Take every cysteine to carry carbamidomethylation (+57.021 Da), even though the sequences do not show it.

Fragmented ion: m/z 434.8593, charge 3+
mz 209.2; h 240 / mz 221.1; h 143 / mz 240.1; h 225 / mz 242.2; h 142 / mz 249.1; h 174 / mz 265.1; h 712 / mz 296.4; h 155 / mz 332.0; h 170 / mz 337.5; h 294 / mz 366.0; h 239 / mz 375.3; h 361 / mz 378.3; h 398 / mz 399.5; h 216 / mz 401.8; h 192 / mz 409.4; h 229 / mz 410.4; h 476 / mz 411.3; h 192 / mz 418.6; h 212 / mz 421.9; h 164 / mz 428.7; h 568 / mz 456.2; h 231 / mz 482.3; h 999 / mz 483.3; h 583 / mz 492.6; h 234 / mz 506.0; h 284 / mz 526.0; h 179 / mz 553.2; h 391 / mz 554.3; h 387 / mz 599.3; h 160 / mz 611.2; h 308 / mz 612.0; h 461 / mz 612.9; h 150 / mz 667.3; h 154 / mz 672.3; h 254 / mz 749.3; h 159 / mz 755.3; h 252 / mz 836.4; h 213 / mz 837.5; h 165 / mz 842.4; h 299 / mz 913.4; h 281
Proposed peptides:
- MSTFSSEDDRK [90%]
Formula: C52H83N15O22S
Monoisotopic mass: 1301.5558 Da
Precursor error: +0.2 ppm
Share of listed intensity explained: 10%
Backbone bonds with an ion: 4 of 10
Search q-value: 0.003
Protein match: DNA polymerase kappa (Polk, Q9QUG2)
Residues the ladder does not order: M1-T3, E7-K11
Peaks accounted for: y5++ at 332.0, y6 at 749.3, y6++ at 375.3, y7 at 836.4, y8++ at 492.6

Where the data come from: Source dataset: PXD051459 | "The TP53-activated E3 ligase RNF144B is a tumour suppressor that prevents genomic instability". The specimen is from Mus musculus. Experimental condition: material: oncogene-expressing (E1A, HRas G12V) mouse embryonic fibroblasts; genotype: control shRNA (Renilla); medium: DMEM with 10% FBS. The protease here was trypsin. Acquired on Orbitrap Eclipse with HCD. Fragment m/z values are accurate only to about 0.5.